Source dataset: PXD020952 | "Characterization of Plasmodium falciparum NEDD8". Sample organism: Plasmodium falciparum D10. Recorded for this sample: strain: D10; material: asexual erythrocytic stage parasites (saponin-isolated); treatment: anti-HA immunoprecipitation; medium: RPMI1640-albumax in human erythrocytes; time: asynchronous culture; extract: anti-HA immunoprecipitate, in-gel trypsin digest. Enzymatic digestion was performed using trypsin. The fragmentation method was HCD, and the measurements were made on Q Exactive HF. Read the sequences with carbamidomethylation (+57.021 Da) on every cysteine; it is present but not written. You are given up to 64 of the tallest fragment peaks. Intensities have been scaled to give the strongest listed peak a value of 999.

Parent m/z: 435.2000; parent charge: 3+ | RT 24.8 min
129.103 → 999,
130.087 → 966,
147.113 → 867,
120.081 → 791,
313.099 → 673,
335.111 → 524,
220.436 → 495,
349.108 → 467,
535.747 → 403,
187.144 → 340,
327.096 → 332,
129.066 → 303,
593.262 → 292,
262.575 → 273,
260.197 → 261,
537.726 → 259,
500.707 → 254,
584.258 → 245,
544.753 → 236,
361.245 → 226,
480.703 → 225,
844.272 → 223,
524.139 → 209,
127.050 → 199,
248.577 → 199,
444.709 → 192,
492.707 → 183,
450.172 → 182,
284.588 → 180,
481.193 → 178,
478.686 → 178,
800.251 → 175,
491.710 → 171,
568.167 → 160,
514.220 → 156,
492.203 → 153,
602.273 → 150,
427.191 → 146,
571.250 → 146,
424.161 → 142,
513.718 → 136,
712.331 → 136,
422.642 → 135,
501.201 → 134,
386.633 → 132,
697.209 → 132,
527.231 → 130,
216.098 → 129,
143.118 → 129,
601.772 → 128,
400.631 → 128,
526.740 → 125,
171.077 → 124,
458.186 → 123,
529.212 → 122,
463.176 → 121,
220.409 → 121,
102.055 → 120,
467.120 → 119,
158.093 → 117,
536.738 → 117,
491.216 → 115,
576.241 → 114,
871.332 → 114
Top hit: TNAENEFVTIK with a calcium ion in place of two protons (+37.947 Da) (unlocalised) (prob. 0.90)
Organism: Homo sapiens; Observed mass: 1302.578 Da
Peak labels:
102.055: immonium E
120.081: immonium F
129.103: y1-18
130.087: y1-17
147.113: y1
216.098: b2
260.197: y2
361.245: y3
467.120: NAE[Cation:Ca]N internal
535.747: y9-18^2
544.753: y9^2
568.167: b5
593.262: y10-17^2
601.772: y10^2
602.273: y10^2 13C
697.209: b6
844.272: b7